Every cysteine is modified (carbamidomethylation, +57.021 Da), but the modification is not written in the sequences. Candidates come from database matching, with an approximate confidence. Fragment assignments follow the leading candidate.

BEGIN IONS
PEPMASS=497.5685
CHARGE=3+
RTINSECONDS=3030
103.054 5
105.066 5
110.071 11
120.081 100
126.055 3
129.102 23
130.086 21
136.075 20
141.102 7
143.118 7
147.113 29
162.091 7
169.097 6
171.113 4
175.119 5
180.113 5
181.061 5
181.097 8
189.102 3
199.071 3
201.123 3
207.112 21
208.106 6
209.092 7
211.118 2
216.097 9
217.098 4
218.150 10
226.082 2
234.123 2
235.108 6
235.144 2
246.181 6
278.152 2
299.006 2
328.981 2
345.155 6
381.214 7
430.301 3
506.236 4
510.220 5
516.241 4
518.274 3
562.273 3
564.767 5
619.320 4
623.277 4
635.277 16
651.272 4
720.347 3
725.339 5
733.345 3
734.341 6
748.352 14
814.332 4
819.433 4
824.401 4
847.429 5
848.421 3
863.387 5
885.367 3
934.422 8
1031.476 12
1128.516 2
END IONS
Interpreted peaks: y1 +K = 147.113; y2 +A = 218.150; y3 +Y = 381.214; y4 +H = 518.274; y5 +T = 619.320; y6 +D = 734.341; y7 +E = 863.387; y8 +A = 934.422; y9 +P = 1031.476; y9++ = 516.241; y10 +P = 1128.516; y10++ = 564.767; b2 +FS = 235.108; y1-H2O = 129.102; y1-NH3 = 130.086; y2-NH3 = 201.123; b2-H2O = 217.098; b3-H2O = 345.155; a2 = 207.112; internal PA-CO = 141.102; internal PA = 169.097; internal SQ = 216.097; internal PPAED = 510.220; internal PAEDTH = 651.272; immonium H = 110.071; immonium F = 120.081; immonium Y = 136.075
Possible sequences: {"FSQPPAEDTHYAK": "near certain"}
Theoretical neutral mass: 1489.6838 Da | Share of listed intensity explained: 67% | Backbone bonds with an ion: 11 of 12 | Protein's organism: Glycine max | Neutral mass: 1489.684 Da | Order taken from the database: F1-S2

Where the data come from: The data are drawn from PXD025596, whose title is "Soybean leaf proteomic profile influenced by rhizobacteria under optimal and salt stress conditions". This sample is of Glycine max origin. Leaf protein extracted with a plant total protein kit after methanol/acetone washes, tryptic digestion, shotgun LC-MS/MS on Orbitrap, Mascot search against soybean RefSeq. Proteins were cut into peptides with trypsin. Data were collected on Q Exactive HF.